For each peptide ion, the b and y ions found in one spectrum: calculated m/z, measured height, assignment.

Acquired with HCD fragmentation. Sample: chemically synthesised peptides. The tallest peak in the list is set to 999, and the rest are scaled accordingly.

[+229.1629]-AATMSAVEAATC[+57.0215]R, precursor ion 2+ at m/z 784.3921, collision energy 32
175.119 849 y1
301.207 999 b1
335.150 80 y2
372.244 699 b2
473.292 539 b3
507.234 70 y4
578.271 799 y5
604.333 410 b4
691.365 440 b5
707.314 140 y6
806.383 140 y7
861.470 490 b7
877.420 230 y8
964.452 509 y9
990.513 739 b8
1061.550 300 b9
1095.492 450 y10
1132.587 220 b10
1196.540 549 y11
1233.635 110 b11
1267.577 709 y12

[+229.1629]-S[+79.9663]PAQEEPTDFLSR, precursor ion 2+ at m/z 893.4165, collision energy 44
175.119 559 y1
262.151 160 y2
375.235 100 y3
397.169 280 b1
522.303 999 y4
565.258 70 b3
637.330 70 y5
693.317 40 b4
738.378 20 y6
822.360 30 b5
835.431 290 y7
951.402 20 b6
964.473 70 y8
1093.516 40 y9
1221.575 20 y10
1292.612 40 y11
1389.664 50 y12

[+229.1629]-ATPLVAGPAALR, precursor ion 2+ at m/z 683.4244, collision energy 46
175.119 799 y1
288.203 90 y2
301.207 999 b1
328.198 20 y7++
359.240 90 y3
402.255 659 b2
430.277 30 y4
499.308 30 b3
527.330 140 y5
612.392 759 b4
655.389 230 y7
711.460 340 b5
754.457 170 y8
782.497 150 b6
839.519 370 b7
867.541 90 y9
964.594 370 y10
1007.609 20 b9
1065.641 60 y11

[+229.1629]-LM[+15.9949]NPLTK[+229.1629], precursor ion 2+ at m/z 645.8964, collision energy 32
343.254 589 b1
376.276 380 y1
477.323 310 y2
490.290 200 b2
590.407 90 y3
604.333 340 b3
687.460 999 y4
701.385 30 b4
801.503 340 y5
814.469 80 b5
915.517 80 b6
948.539 160 y6

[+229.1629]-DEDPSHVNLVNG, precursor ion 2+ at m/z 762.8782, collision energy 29
190.082 20 y2
289.151 20 y3
345.197 30 b1
455.709 360 b6++
474.240 20 b2
505.243 270 b7++
516.278 10 y5
562.265 999 b8++
589.267 360 b3
618.807 659 b9++
668.341 210 b10++
725.362 70 b11++
773.352 100 b5
910.410 80 b6
936.490 30 y9
1009.479 40 b7
1123.522 10 b8

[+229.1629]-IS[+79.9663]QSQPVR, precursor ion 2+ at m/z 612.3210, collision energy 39
175.119 999 y1
343.254 230 b1
371.240 360 y3
499.299 60 y4
586.331 100 y5
714.389 130 y6

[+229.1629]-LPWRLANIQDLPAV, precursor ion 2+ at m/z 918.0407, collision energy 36
189.123 30 y2
286.176 250 y3
343.254 200 b1
399.260 20 y4
540.829 30 b7++
597.371 20 b8++
661.401 60 b9++
718.914 999 b10++
775.456 150 b11++
823.983 30 b12++
859.501 40 b13++
1080.652 20 b7
1193.736 10 b8
1321.794 20 b9
1436.821 240 b10
1492.827 60 y13
1549.905 30 b11

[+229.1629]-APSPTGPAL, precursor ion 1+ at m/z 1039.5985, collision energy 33
203.139 10 y2
300.192 240 y3
301.207 999 b1
357.213 240 y4
398.260 150 b2
458.261 70 y5
485.292 789 b3
555.314 999 y6
582.345 10 b4
642.346 150 y7
683.393 310 b5
739.398 659 y8
740.414 350 b6
837.467 20 b7
908.504 130 b8

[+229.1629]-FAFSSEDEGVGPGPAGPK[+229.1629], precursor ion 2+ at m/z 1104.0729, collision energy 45
376.276 260 y1
377.239 999 b1
448.276 839 b2
473.328 509 y2
530.350 450 y3
595.344 390 b3
601.387 90 y4
682.376 240 b4
698.440 190 y5
755.461 110 y6
769.408 100 b5
852.514 100 y7
880.439 30 y16++
898.451 100 b6
909.536 80 y8
1013.478 420 b7
1065.625 10 y10
1142.520 130 b8
1199.542 170 b9
1298.610 40 b10
1355.632 30 b11
1509.706 10 b13

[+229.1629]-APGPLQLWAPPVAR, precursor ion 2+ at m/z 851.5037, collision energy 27
175.119 90 y1
246.156 20 y2
301.207 999 b1
398.260 20 b2
442.277 20 y4
455.282 60 b3
539.330 220 y5
610.367 70 y6
624.367 10 y11++
665.418 20 b5
701.404 849 y13++
793.477 30 b6
796.446 70 y7
906.561 40 b7
909.531 40 y8
1037.589 20 y9
1092.640 20 b8
1163.677 90 b9
1247.726 20 y11
1304.747 10 y12
1401.800 210 y13

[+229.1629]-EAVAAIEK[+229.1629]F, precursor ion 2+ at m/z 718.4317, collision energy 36
359.213 649 b1
430.250 819 b2
523.344 569 y2
529.318 819 b3
600.355 749 b4
635.892 410 b8++
652.387 579 y3
671.393 999 b5
765.471 380 y4
784.477 529 b6
836.508 519 y5
907.545 769 y6
913.519 500 b7
1006.613 340 y7
1077.651 480 y8

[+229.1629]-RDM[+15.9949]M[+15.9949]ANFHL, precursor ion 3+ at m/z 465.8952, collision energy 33
132.102 143 y1
193.639 16 b1++
251.153 285 b2++
269.161 507 y2
324.670 32 b3++
398.188 32 b4++
416.229 48 y3
433.707 63 b5++
490.728 999 b6++
530.272 48 y4
564.262 809 b7++
601.309 143 y5
632.792 48 b8++
980.449 48 b6